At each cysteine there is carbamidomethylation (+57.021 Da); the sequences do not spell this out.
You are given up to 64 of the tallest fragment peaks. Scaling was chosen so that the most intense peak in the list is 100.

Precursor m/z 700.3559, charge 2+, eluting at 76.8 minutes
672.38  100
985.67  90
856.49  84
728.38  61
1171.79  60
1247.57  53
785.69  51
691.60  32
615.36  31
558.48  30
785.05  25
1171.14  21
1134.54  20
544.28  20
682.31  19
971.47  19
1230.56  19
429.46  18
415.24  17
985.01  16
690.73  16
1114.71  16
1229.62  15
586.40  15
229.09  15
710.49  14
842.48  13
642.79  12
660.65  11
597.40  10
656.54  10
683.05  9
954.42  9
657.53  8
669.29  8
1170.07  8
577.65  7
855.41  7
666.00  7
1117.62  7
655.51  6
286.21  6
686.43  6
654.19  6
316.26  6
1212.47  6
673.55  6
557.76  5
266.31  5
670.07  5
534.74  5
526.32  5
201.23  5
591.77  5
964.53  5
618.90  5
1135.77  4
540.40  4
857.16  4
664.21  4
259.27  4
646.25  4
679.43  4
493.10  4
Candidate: DLGEEALNEYLK[Label:13C(6)]
Certainty: 0.99
Molecular formula: C55[13C]6H96N14O23
Theoretical neutral mass: 1398.6974 Da
Mass error: -0.1 ppm
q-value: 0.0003
Protein match: Mitochondrial 10-formyltetrahydrofolate dehydrogenase (Aldh1l2, Q8K009)
Taxon: Mus musculus
Stretches of unproven order: none
Labelled peaks:
- 672.38: y5
- 985.67: y8
- 856.49: y7
- 728.38: b7
- 1171.79: y10
- 1247.57: b11
- 785.69: y6
- 691.60: parent-H2O²⁺
- 615.36: b6
- 558.48: y4
- 1134.54: b10
- 544.28: b5
- 971.47: b9
- 1230.56: b11-NH3
- 429.46: y3
- 415.24: b4
- 1114.71: y9
- 1229.62: b11-H2O
- 586.40: y10²⁺
- 229.09: b2
- 710.49: b7-H2O
- 842.48: b8
- 642.79: y11²⁺
- 597.40: b6-H2O
- 954.42: b9-NH3
- 1117.62: b10-NH3
- 655.51: y5-NH3
- 286.21: b3
- 673.55: y5 iso1
- 557.76: y9²⁺
- 266.31: y2
- 526.32: b5-H2O
- 201.23: a2
- 540.40: y4-H2O

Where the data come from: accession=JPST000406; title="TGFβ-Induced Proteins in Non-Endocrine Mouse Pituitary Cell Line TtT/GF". Origin (species): Mus musculus. Sample details: strain: TtT/GF; material: cultured cells; silac mix: vehicle (light) and SB431542 TGFβ receptor I inhibitor (heavy); fraction: fraction 1. Digestion was done with trypsin. MS/MS acquired on LTQ Orbitrap. Fragments were measured at unit resolution, so match them within 0.5 m/z.